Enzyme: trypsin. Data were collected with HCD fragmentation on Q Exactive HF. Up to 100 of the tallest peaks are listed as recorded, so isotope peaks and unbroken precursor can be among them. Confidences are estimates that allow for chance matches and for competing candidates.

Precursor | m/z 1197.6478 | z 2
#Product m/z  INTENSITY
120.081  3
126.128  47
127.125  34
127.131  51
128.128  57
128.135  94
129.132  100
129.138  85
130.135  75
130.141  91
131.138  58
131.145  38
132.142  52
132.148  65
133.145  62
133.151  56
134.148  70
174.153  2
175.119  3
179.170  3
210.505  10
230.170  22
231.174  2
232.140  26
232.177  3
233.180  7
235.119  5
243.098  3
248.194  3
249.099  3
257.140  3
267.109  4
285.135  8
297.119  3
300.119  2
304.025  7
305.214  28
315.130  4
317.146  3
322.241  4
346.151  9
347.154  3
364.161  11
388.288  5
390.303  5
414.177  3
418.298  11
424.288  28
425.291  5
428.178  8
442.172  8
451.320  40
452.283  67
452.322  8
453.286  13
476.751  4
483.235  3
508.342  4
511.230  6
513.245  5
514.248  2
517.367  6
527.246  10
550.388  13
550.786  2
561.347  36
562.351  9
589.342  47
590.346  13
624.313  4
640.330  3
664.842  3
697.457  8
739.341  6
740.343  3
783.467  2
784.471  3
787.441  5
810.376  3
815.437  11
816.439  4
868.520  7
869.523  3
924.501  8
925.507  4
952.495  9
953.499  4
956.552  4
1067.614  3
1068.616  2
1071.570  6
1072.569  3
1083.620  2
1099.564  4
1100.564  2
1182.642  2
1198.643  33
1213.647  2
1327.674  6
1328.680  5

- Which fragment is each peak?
  451.32 is y1 +K(tmtpro), 550.39 is y2 +V, 697.46 is y3 +F, 868.52 is y5 +GN, 1067.61 is y7 +AQ, 1182.64 is y8 +D, 452.28 is b1 +(tmtpro)-F, 589.34 is b2 +H, 815.44 is b4 +PE, 952.50 is b5 +H, 1099.56 is b6 +F, 1327.67 is b8 +LD, 424.29 is a1, 561.35 is a2, 787.44 is a4, 924.50 is a5, 1071.57 is a6, 235.12 is int. HP, 249.10 is int. EH-H2O, 257.14 is int. HF-CO, 267.11 is int. EH, 285.14 is int. HF, 315.13 is int. DAQ, 346.15 is int. HPE-H2O, 364.16 is int. HPE, 414.18 is int. EHF, 511.23 is int. PEHF, 513.25 is int. HFLD, 624.31 is int. PEHFL, 739.34 is int. PEHFLD, 120.08 is F immonium, 305.21 is whole tag, 126.13 is tag reporter, 127.13 is tag reporter, 127.13 is tag reporter, 128.13 is tag reporter, 128.14 is tag reporter, 129.13 is tag reporter, 129.14 is tag reporter, 130.14 is tag reporter, 130.14 is tag reporter, 131.14 is tag reporter, 131.15 is tag reporter, 132.14 is tag reporter, 132.15 is tag reporter, 133.15 is tag reporter, 133.15 is tag reporter, 134.15 is tag reporter, 347.15 is int. HPE-H2O isotope, 425.29 is a1 isotope, 452.32 is y1 isotope, 453.29 is b1 isotope, 514.25 is int. HFLD isotope, 562.35 is a2 isotope, 590.35 is b2 isotope, 740.34 is int. PEHFLD isotope, 816.44 is b4 isotope, 869.52 is y5 isotope, 925.51 is a5 isotope, 953.50 is b5 isotope, 1068.62 is y7 isotope, 1072.57 is a6 isotope, 1100.56 is b6 isotope, 1328.68 is b8 isotope

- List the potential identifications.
  (tmtpro)-FHPEHFLDAQGNFVK(tmtpro) (99%)

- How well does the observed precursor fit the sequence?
  From the calculated m/z, 1197.6461, an error of +1.4 ppm follows.

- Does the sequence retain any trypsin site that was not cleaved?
  The peptide contains none.